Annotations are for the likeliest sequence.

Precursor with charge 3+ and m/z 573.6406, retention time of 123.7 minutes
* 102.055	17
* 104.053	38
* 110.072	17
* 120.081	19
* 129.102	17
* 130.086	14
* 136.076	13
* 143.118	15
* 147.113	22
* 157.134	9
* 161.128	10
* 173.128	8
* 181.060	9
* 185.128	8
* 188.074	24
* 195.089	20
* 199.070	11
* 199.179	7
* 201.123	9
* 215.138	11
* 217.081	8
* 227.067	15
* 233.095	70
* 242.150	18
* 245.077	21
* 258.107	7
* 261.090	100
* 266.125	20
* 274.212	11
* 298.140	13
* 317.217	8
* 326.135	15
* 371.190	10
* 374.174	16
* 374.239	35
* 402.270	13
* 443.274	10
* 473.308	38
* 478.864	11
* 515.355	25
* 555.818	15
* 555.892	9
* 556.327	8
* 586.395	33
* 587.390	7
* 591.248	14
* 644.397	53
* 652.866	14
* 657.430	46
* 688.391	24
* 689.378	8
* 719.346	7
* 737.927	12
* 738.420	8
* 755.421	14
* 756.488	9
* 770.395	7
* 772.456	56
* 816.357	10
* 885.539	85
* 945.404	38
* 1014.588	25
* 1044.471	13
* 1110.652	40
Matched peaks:
mz,ion
147.113,y1 +K
317.217,y3 +GL
374.239,y4 +G
473.308,y5 +V
586.395,y6 +L
657.430,y7 +A
885.539,y9 +EV
443.274,y9(2+)
1110.652,y12 +PGA
652.866,y14(2+) +GH
688.391,y15(2+) +A
737.927,y16(2+) +V
245.077,b2 +ED
129.102,y1-18
130.086,y1-17
227.067,b2-18
326.135,b3-18
591.248,b6-18
816.357,b9-18
945.404,b10-18
1044.471,b11-18
102.055,a1
217.081,a2
157.134,int. AL-28
185.128,int. AL
195.089,int. GH
258.107,int. GAE
266.125,int. AGH
371.190,int. AEVA
110.072,imm. H
Suggested sequence: EDVAGHPGAEVALVGGLK, firm, 99%
PTMs: none; Elemental formula: C75H123N21O25; Error: +0.0 ppm; Bonds covered: 11 of 17; Protein match: Protein angel homolog 2 (ANGEL2, Q5VTE6); Residues: 488-505; Observed mass: 1717.900 Da

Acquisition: Sampled organism(s): Homo sapiens. The sample: material: colorectal tissue, microdissected cells (FFPE); clinical group: cancer. Protein digestion was performed with trypsin. How were the ions fragmented? By HCD.